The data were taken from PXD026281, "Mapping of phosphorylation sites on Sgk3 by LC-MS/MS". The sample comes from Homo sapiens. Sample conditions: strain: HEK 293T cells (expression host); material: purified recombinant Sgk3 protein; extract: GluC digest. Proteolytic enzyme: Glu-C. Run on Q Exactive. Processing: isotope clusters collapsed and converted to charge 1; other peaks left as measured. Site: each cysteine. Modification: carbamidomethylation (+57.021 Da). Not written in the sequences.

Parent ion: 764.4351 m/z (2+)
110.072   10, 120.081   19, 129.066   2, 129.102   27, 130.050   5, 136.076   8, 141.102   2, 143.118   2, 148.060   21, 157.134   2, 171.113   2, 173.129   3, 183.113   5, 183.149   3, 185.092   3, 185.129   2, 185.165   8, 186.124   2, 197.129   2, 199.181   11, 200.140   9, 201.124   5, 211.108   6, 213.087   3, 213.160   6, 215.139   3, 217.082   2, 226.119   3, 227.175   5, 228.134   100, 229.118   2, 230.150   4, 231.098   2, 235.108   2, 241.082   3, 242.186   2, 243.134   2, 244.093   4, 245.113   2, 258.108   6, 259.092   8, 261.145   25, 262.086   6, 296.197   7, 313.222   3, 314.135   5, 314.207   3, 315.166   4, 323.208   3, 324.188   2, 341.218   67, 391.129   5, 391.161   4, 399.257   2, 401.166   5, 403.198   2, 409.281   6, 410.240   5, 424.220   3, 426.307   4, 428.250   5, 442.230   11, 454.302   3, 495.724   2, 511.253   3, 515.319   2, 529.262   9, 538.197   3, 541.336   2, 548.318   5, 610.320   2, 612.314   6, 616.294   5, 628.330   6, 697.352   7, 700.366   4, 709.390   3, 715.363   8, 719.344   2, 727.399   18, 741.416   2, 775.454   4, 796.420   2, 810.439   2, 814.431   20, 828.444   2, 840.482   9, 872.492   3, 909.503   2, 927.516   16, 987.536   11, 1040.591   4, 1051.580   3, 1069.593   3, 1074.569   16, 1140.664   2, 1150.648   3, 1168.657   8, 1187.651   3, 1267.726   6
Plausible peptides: {"INLISPDTKSVVLE": "99%"}
PTMs: none | Elemental formula: C68H118N16O23 | Precursor error: +0.0 ppm | Explained intensity: 59% | Backbone bonds with an ion: 9 of 13 | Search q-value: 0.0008 | Protein match: TBC1 domain family member 4 (TBC1D4, O60343) | Species: Homo sapiens | Precursor neutral mass: 1526.856 Da | Residues the ladder does not order: I1-N2, P6-D7, T8-S10
Explained peaks:
| m/z | ion |
|---|---|
| 130.050 | y1-H2O |
| 148.060 | y1 |
| 173.129 | int IS-CO |
| 183.113 | int IS-H2O |
| 185.092 | int SP |
| 185.165 | int VL-CO |
| 199.181 | int LI-CO |
| 200.140 | a2 |
| 201.124 | int IS |
| 211.108 | b2-NH3 |
| 213.087 | int PD |
| 213.160 | int VL |
| 217.082 | int DT |
| 227.175 | int LI |
| 228.134 | b2 |
| 230.150 | int TK |
| 243.134 | y2-H2O |
| 261.145 | y2 |
| 296.197 | int LIS-H2O |
| 313.222 | a3 |
| 314.135 | int PDT |
| 314.207 | int LIS |
| 323.208 | b3-H2O |
| 324.188 | b3-NH3 |
| 341.218 | b3 |
| 401.166 | int SPDT |
| 426.307 | a4 |
| 428.250 | int NLIS |
| 442.230 | int PDTK |
| 454.302 | b4 |
| 529.262 | int PDTKS |
| 541.336 | b5 |
| 628.330 | int PDTKSV |
| 775.454 | y7 |
| 987.536 | y9 |
| 1051.580 | b10-H2O |
| 1069.593 | b10 |
| 1074.569 | y10 |
| 1140.664 | a11 |
| 1150.648 | b11-H2O |
| 1168.657 | b11 |
| 1187.651 | y11 |
| 1267.726 | b12 |